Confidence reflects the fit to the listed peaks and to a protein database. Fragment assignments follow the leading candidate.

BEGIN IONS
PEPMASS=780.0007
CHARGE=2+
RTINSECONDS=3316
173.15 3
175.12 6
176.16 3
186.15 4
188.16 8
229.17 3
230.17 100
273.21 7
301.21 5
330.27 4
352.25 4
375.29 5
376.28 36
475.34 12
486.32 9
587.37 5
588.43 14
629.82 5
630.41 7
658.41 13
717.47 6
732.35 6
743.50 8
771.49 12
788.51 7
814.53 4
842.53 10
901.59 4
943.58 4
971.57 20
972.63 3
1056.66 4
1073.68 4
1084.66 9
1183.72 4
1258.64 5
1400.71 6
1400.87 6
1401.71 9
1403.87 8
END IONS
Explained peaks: 376.28 is y1 +K[TMT6plex], 475.34 is y2 +V, 588.43 is y3 +L, 717.47 is y4 +E, 788.51 is y5 +A, 901.59 is y6 +L, 972.63 is y7 +A, 1073.68 is y8 +T, 486.32 is b2 +K[TMT6plex]Q, 587.37 is b3 +T, 658.41 is b4 +A, 771.49 is b5 +L, 842.53 is b6 +A, 971.57 is b7 +E, 1084.66 is b8 +L, 1183.72 is b9 +V, 330.27 is a1, 630.41 is a4, 743.50 is a5, 814.53 is a6, 943.58 is a7, 1056.66 is a8, 230.17 is intact tag
Possible sequences:
1. K[TMT6plex]QTALAELVK[TMT6plex]: 0.85
2. [TMT6plex]-KQTALAELVK[TMT6plex]: 0.10
PTMs: a TMT 6/10/11-plex tag on K1 and a TMT 6/10/11-plex tag on K10 | Calculated monoisotopic mass: 1557.9860 Da | Precursor mass error: +0.6 ppm | Share of listed intensity explained: 76% | Cleavages seen: 8 of 9 | Source protein: Albumin (Alb, P07724) | Position in protein: 549-558 | Organism: Mus musculus | Measured neutral mass: 1557.987 Da

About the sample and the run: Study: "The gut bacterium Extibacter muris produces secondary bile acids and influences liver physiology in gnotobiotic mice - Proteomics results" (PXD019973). Sampled organism(s): Mus musculus. Peptides were produced with trypsin as the protease. Acquired on Q Exactive HF.